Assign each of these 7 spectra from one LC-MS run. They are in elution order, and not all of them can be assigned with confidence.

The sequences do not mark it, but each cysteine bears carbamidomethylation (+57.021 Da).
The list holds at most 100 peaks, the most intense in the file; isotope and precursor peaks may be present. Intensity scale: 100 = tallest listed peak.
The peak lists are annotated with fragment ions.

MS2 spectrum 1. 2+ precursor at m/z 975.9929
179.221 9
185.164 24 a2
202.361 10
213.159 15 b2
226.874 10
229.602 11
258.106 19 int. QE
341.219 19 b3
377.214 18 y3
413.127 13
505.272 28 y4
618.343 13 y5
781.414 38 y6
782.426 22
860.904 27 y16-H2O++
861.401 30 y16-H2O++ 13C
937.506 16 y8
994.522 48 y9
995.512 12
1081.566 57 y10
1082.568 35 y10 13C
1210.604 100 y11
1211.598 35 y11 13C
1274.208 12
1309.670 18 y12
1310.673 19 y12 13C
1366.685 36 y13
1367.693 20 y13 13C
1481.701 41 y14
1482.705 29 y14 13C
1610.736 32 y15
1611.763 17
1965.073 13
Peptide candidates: {"LVQEN[+0.9840]GVESGGVYIQTTR": "tentative, 40%", "something unlisted": "tentative, 60%"}

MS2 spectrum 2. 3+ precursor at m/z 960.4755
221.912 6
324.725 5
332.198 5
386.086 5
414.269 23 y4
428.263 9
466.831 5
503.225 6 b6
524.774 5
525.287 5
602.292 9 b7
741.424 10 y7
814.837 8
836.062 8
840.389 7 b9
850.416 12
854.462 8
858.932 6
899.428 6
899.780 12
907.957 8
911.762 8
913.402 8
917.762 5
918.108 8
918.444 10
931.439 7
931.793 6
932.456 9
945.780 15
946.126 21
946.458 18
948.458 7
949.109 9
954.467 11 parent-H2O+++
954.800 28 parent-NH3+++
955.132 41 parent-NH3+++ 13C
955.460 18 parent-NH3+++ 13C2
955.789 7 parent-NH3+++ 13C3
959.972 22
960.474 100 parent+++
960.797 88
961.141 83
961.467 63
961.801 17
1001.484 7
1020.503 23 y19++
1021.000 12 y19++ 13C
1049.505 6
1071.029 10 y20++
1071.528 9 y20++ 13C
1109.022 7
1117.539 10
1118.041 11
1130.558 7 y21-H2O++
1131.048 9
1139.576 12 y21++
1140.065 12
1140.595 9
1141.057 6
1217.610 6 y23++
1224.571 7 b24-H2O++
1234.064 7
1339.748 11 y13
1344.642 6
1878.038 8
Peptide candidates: {"SPFGGGVHTPELHADSLEGLVAQQPGLK + a potassium ion in place of a proton (+37.956 Da) (site open)": "tentative, 40%", "something unlisted": "tentative, 60%"}

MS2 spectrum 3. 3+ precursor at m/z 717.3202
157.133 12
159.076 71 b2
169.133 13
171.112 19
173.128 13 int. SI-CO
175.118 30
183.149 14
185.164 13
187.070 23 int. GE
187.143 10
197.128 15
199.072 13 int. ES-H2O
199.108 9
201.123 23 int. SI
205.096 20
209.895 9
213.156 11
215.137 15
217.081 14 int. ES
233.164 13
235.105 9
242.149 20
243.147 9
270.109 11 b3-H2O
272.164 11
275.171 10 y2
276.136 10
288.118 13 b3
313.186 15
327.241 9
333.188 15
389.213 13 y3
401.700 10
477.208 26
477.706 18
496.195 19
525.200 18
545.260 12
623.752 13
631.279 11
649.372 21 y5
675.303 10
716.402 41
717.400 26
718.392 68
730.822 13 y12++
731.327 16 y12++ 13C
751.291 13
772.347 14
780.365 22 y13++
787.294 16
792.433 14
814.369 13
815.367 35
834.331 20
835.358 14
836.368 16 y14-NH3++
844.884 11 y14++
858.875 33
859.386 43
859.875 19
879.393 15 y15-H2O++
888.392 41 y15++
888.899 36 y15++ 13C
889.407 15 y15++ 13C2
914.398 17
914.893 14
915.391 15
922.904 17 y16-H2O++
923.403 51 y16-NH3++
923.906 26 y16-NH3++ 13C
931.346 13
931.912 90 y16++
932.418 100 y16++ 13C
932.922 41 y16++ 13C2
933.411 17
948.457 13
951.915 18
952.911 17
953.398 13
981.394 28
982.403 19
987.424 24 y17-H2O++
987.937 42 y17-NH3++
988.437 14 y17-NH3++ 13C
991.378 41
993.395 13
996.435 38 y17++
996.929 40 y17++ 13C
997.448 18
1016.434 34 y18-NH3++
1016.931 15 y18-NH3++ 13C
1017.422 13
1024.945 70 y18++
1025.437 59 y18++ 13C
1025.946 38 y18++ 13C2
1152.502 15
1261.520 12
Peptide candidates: {"TGESSEVSIEELSDFINKQ, carrying a calcium ion in place of two protons (+37.947 Da) at an undetermined site": "good, 90%"}

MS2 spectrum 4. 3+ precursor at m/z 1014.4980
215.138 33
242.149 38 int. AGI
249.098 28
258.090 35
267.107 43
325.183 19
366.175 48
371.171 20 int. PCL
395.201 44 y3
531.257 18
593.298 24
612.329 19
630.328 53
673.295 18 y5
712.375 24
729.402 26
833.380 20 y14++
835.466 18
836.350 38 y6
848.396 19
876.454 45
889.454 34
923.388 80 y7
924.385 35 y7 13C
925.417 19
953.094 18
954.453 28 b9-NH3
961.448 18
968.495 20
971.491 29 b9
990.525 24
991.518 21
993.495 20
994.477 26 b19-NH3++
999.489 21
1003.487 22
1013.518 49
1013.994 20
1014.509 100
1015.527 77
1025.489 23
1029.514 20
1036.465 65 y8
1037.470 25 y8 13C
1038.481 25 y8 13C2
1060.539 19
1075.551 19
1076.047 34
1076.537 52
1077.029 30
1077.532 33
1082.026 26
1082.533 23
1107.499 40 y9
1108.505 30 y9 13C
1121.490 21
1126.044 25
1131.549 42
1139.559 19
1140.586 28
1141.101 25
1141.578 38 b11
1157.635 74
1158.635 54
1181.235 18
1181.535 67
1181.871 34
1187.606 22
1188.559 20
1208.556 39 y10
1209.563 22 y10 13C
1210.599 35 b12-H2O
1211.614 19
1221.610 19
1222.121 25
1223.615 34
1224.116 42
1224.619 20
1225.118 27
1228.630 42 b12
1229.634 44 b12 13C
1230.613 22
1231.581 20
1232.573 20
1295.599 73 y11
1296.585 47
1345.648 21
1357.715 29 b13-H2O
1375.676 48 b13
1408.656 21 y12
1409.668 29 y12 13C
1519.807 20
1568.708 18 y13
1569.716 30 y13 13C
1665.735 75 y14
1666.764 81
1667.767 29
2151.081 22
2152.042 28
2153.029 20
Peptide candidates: {"KVVCEGINAGISFPCLSTALSYYDGYR isolated at M+1": "good, 90%"}

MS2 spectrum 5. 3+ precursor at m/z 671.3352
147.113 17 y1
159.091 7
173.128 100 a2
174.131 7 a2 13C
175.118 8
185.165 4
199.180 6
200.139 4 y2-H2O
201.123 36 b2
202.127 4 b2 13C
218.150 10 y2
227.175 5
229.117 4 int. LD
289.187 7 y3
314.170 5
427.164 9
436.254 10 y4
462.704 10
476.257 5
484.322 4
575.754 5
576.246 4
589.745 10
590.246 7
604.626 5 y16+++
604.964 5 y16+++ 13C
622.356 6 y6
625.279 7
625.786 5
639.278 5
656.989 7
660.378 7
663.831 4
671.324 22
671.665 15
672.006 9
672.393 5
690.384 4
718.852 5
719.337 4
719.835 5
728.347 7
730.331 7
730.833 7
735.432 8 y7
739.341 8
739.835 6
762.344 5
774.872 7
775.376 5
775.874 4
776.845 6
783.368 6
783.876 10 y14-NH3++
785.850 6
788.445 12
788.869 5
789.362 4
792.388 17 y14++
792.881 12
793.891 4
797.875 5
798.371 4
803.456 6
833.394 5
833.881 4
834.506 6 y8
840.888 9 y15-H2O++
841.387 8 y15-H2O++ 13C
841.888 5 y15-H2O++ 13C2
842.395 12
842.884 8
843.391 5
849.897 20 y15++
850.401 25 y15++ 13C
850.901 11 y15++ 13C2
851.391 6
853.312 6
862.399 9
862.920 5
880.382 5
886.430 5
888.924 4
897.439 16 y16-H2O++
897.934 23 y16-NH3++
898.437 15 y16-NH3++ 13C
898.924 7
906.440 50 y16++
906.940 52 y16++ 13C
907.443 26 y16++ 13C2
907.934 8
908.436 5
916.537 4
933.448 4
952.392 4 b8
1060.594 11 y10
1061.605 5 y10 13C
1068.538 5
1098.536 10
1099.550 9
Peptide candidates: {"TVLDEEQVPEVLSVFAAK plus a calcium ion in place of two protons (+37.947 Da), site not determined": "good, 90%"}

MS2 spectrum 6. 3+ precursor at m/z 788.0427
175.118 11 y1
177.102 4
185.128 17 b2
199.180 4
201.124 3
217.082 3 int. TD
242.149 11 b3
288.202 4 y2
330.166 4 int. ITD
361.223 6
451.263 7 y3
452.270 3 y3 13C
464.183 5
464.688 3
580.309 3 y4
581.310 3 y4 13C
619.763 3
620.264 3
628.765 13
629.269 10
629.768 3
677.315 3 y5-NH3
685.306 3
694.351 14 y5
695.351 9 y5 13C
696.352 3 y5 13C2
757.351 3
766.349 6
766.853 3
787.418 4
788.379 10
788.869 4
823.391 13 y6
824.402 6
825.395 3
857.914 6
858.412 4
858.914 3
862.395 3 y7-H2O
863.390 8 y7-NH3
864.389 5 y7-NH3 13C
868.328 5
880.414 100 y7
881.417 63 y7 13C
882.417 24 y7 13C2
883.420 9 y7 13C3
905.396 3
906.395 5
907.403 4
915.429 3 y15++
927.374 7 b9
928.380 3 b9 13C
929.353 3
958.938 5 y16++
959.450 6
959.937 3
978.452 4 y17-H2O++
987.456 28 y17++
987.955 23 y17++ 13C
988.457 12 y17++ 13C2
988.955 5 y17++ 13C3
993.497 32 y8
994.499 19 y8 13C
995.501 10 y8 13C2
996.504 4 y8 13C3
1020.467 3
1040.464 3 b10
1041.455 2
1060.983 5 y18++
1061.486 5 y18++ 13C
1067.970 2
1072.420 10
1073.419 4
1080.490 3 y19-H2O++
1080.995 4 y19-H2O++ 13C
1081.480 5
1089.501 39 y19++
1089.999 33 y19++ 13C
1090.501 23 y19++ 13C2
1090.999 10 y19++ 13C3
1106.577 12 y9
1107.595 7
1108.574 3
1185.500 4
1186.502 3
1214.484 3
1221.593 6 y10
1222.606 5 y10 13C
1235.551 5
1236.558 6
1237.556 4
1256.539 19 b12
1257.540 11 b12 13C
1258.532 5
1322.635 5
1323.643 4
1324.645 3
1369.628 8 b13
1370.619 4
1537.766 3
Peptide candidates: {"ALGFGSDQEITDLIGENEYLR plus a sodium ion in place of a proton (+21.982 Da), site not determined": "good, 90%"}

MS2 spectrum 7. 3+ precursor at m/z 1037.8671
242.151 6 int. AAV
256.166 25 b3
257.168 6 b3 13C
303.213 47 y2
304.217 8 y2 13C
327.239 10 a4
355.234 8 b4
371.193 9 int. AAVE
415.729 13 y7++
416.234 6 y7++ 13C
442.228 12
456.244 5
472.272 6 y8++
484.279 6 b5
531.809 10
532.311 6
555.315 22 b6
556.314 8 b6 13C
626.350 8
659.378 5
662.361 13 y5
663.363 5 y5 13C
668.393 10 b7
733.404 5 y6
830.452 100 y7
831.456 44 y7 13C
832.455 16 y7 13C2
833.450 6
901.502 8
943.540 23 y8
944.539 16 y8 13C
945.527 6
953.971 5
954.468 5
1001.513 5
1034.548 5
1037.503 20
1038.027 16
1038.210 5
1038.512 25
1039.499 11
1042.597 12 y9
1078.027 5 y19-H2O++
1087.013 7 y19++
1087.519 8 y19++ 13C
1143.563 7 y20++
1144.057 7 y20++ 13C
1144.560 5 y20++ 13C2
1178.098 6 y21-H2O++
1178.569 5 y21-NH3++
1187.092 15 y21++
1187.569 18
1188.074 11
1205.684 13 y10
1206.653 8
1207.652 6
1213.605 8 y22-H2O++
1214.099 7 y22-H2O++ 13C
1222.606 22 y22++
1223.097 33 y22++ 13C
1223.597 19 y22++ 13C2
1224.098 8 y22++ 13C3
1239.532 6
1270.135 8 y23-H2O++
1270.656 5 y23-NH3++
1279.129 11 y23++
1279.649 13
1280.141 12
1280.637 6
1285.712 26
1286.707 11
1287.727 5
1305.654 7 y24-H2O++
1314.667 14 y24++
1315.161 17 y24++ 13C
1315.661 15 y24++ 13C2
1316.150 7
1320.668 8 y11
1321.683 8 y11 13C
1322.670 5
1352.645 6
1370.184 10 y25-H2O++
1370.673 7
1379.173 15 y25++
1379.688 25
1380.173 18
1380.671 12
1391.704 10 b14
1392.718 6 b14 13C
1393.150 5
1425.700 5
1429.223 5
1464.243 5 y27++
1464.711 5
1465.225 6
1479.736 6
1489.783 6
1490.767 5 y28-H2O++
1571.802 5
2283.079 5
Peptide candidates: {"IAAVEAIASLVSDEELSADYVIPAPFDKR + a sodium ion in place of a proton (+21.982 Da) (site open)": "good, 90%"}

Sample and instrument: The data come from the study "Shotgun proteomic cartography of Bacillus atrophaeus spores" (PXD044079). Species of origin: Bacillus atrophaeus ATCC 9372. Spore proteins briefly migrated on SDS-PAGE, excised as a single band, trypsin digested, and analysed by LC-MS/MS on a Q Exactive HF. Digestion: trypsin. Acquisition was done on Q Exactive HF.